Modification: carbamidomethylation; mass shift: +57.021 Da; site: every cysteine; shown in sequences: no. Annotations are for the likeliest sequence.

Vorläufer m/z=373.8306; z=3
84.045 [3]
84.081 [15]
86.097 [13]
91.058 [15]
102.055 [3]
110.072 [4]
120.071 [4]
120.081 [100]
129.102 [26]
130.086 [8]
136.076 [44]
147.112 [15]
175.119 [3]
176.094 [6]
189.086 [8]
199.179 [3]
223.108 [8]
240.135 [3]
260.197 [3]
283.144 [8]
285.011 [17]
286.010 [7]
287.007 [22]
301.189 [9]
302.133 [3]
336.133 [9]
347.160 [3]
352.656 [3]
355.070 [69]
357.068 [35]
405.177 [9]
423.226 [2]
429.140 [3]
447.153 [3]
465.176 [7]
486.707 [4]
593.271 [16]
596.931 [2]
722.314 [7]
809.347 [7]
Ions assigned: 336.133 = y2+ +CR(+0.98); 465.176 = y3+ +E; 593.271 = y4+ +K; 722.314 = y5+ +E; 809.347 = y6+ +S; 405.177 = y6++; 486.707 = y7++ +Y; 352.656 = y5-H2O++; 283.144 = a2+; 84.045 = imm E-H2O; 84.081 = imm K-NH3; 102.055 = imm E; 120.081 = imm F; 136.076 = imm Y
Potential peptides:
1) FYSEKECR(+0.98) [low, 50%]
Measured neutral mass: 1118.470 Da

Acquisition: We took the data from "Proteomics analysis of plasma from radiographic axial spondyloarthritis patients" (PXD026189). The sample was sourced from Homo sapiens. Experimental condition: material: depleted plasma; treatment: adalimumab; clinical group: axial spondyloarthritis, non-responder. Digestion of the proteins employed trypsin. Data were collected on Q Exactive HF.